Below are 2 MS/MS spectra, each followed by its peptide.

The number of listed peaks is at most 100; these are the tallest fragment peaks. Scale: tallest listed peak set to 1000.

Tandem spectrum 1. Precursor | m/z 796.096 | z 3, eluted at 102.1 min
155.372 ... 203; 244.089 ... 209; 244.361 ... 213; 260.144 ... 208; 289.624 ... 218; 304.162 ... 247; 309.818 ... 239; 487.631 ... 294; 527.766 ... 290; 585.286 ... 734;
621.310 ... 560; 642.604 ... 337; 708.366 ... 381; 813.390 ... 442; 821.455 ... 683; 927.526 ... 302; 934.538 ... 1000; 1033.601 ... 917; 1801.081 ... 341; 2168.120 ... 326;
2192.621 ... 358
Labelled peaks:
m/z 304.162: y2 +ER
m/z 708.366: y5 +QLY
m/z 821.455: y6 +L
m/z 934.538: y7 +I
m/z 1033.601: y8 +V
m/z 813.390: b7
m/z 527.766: b9²⁺ +LQ
m/z 585.286: b10²⁺ +D
Sequence: VNHLYADLQDALVILQLYER
Chance of being right: 90%
Mods: none
Formula: C109H172N28O32
Protein: Plastin-3 (PLS3, P13797)
Organism: Homo sapiens

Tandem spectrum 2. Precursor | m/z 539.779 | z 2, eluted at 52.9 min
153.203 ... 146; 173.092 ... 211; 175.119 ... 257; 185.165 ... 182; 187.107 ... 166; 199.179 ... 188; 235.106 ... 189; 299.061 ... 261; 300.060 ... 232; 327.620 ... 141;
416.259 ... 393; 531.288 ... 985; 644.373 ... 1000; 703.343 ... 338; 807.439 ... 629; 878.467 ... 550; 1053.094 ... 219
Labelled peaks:
m/z 175.119: y1 +R
m/z 416.259: y3 +LQ
m/z 531.288: y4 +D
m/z 644.373: y5 +L
m/z 807.439: y6 +Y
m/z 878.467: y7 +A
m/z 173.092: a2
m/z 235.106: int. AY
Sequence: EAAYLDLQR
Chance of being right: 99%
Mods: none
Formula: C47H75N13O16
Protein: Tubulin-specific chaperone A (TBCA, O75347)
Organism: Homo sapiens

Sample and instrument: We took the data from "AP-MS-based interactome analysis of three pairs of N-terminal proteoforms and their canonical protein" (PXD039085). Organism: Homo sapiens. Protease: trypsin. Acquired on Q Exactive HF with HCD.